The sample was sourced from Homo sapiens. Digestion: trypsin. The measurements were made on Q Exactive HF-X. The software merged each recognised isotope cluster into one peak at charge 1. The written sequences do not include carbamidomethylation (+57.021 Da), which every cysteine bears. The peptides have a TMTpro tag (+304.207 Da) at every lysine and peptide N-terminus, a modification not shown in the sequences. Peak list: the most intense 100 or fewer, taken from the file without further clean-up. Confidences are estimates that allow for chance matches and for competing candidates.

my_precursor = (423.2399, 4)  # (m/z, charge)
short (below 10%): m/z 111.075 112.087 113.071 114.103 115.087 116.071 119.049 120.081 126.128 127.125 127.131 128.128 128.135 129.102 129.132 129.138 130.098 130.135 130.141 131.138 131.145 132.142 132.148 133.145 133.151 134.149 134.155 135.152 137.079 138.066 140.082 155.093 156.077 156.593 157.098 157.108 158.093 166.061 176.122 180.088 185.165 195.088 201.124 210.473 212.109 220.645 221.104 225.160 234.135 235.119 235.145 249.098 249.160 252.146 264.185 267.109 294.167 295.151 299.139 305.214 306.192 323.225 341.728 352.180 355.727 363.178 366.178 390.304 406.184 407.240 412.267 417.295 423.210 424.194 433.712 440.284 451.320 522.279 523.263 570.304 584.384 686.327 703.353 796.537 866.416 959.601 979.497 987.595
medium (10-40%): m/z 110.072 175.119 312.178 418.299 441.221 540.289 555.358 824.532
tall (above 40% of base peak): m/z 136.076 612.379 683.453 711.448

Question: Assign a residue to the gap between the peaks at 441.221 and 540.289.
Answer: The difference is 99.068, which corresponds to valine (V), residue mass 99.068.

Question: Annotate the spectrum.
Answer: {"175.119": "y1", "312.178": "y2", "156.593": "y2++", "441.221": "y3", "540.289": "y4", "703.353": "y5", "352.180": "y5++", "235.119": "y5+++", "866.416": "y6", "433.712": "y6++", "979.497": "y7", "418.299": "b1", "555.358": "b2", "612.379": "b3", "711.448": "b4", "824.532": "b5", "987.595": "b6", "157.108": "y1-H2O", "158.093": "y1-NH3", "294.167": "y2-H2O", "295.151": "y2-NH3", "423.210": "y3-H2O", "212.109": "y3-H2O++", "522.279": "y4-H2O", "523.263": "y4-NH3", "686.327": "y5-NH3", "390.304": "a1", "584.384": "a3", "683.453": "a4", "796.537": "a5", "959.601": "a6", "129.102": "int. GV-CO", "157.098": "int. GV", "195.088": "int. HG", "249.098": "int. EH-H2O", "267.109": "int. EH", "366.178": "int. VEH", "407.240": "int. HGVL", "110.072": "immonium H", "112.087": "immonium R-NH3", "136.076": "immonium Y", "305.214": "cleaved tag", "126.128": "tag reporter", "127.125": "tag reporter", "127.131": "tag reporter", "128.128": "tag reporter", "128.135": "tag reporter", "129.132": "tag reporter", "129.138": "tag reporter", "130.135": "tag reporter", "130.141": "tag reporter", "131.138": "tag reporter", "131.145": "tag reporter", "132.142": "tag reporter", "132.148": "tag reporter", "133.145": "tag reporter", "133.151": "tag reporter", "134.149": "tag reporter", "134.155": "tag reporter", "135.152": "tag reporter", "111.075": "immonium H 13C", "137.079": "immonium Y 13C", "176.122": "y1 13C"}

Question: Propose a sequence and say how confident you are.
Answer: {"IHGVLYYVEHR": "99%"}

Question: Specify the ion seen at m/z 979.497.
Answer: m/z 979.497: y7, the last 7 residues (LYYVEHR), charge 1+.

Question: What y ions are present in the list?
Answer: y1, y2, y3, y4, y5, y6 and y7.

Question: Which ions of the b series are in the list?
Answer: b1, b2, b3, b4, b5 and b6.

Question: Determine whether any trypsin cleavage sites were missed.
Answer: No, none.